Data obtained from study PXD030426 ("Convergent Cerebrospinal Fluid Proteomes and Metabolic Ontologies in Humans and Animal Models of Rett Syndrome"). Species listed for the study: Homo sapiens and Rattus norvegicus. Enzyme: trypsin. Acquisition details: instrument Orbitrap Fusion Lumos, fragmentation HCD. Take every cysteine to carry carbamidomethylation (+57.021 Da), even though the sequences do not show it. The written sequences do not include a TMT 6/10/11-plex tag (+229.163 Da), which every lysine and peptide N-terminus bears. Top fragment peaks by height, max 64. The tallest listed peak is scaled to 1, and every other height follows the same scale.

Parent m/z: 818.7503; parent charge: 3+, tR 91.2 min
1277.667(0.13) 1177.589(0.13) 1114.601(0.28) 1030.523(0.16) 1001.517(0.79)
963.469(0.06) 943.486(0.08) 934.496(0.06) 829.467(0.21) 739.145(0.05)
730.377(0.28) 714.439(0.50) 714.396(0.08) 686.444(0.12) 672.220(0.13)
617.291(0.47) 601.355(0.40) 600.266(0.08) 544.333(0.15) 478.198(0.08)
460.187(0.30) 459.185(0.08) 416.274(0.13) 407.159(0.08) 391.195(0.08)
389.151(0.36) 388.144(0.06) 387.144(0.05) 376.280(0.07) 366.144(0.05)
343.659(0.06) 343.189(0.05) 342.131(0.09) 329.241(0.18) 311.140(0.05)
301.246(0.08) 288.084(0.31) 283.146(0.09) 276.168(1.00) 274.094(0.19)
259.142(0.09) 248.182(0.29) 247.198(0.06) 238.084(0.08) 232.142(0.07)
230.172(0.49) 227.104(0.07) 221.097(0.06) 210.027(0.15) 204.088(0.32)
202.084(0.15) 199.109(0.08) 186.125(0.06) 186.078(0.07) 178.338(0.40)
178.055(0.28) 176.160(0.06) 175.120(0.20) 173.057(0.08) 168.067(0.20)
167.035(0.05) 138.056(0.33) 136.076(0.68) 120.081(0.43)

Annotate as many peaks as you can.
276.17 y2
1001.52 b8
136.08 immonium Y
714.44 b5
230.17 tag ion
617.29 y5
120.08 immonium F
601.36 b4
288.08 internal N(+0.98)GD
730.38 y6
1114.60 b9
829.47 b6
175.12 y1
329.24 b1
1030.52 y9
544.33 b3
202.08 internal SN
1277.67 b10
416.27 b2
1177.59 y10
686.44 a5
259.14 y2-NH3
283.15 internal YF-CO
342.13 internal PED
600.27 y5-NH3
391.20 y3
173.06 internal N(+0.98)G
301.25 a1
943.49 y8
199.11 internal PE-CO
227.10 internal PE
311.14 internal YF

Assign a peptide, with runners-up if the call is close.
VSQGLN(+0.98)GDLYFSNVLPEDTR (very high, 99%)